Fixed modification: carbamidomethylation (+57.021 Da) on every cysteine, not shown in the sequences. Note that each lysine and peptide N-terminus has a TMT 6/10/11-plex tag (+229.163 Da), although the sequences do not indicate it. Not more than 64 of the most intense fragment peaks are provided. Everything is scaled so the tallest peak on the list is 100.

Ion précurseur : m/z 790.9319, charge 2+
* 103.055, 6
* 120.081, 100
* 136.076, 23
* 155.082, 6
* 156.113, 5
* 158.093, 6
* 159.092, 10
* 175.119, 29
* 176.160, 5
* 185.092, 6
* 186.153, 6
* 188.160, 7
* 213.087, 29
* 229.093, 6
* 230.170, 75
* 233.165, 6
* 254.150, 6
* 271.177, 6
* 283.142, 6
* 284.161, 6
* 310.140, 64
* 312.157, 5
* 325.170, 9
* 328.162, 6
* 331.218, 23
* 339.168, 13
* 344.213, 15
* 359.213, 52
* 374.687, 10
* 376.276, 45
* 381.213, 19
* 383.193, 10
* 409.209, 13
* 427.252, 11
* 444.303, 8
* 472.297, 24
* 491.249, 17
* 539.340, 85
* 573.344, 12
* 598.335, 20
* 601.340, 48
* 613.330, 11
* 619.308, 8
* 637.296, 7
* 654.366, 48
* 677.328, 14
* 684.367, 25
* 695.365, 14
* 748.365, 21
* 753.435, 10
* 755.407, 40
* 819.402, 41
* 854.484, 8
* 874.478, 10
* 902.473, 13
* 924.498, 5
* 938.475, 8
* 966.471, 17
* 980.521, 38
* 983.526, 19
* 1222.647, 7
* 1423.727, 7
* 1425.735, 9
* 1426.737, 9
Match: ELEPGVEYFIR
Confidence: 99%
Modifications: only the fixed ones
Elemental formula: C71[13C]4H114N15[15N]O21
Precursor mass error: +2.7 ppm
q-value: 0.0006
From protein: Tenascin (Tnc, Q80YX1)
Taxon: Mus musculus
Observed mass: 1579.849 Da
Order taken from the database: P4-V6, Y8-I10
Fragment annotation: y1+ = 175.119; y4+ = 598.335; y8+ = 980.521; y10+ = 1222.647; b1+ = 359.213; b2+ = 472.297; b3+ = 601.340; b6+ = 854.484; b7+ = 983.526; y1-NH3+ = 158.093; y2-NH3+ = 271.177; a1+ = 331.218; a2+ = 444.303; a3+ = 573.344; int(PGV) = 254.150; int(EPGV) = 383.193; F immonium = 120.081; Y immonium = 136.076; whole tag = 230.170

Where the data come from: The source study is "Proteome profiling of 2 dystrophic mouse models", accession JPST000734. The sample comes from Mus musculus. Digestion of the proteins employed trypsin. Fragmentation was carried out by HCD, with Q Exactive as the instrument.